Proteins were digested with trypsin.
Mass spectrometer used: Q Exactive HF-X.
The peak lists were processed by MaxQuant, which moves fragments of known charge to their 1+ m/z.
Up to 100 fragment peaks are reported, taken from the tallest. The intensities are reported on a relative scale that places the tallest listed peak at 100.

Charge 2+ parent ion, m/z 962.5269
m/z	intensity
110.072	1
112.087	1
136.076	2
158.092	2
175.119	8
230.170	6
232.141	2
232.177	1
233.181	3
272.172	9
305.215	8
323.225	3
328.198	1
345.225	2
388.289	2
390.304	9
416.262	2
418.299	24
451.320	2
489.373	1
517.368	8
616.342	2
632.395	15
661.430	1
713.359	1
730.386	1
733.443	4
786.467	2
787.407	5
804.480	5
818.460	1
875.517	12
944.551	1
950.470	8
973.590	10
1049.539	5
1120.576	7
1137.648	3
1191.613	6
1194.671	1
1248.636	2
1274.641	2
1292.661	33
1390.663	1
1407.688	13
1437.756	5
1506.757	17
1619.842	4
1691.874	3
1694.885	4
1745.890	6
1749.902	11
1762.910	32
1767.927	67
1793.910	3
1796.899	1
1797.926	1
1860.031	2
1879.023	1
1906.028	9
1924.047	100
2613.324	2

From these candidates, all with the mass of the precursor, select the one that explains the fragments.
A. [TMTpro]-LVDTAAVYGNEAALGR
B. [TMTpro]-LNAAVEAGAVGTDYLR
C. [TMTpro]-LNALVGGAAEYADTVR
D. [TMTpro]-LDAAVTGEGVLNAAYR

Chosen: A ([TMTpro]-LVDTAAVYGNEAALGR). Totals of matched b and y ions: 23 for A, 4 for B, 4 for C and 6 for D.

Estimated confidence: very strong
What each peak is:
imm. R-NH3	112.087
imm. Y	136.076
y1-NH3	158.092
y1	175.119
y2	232.141
tag ion	305.215
y3-NH3	328.198
y3	345.225
a1	390.304
y4	416.262
b1	418.299
a2	489.373
b2	517.368
y6	616.342
b3	632.395
y7-NH3	713.359
y7	730.386
b4	733.443
b5-H2O	786.467
y8	787.407
b5	804.480
b6	875.517
y9	950.470
y10	1049.539
y11	1120.576
b8	1137.648
y12	1191.613
b9	1194.671
y13-H2O	1274.641
y13	1292.661
y14-NH3	1390.663
y14	1407.688
b11	1437.756
y15	1506.757
precursor	1924.047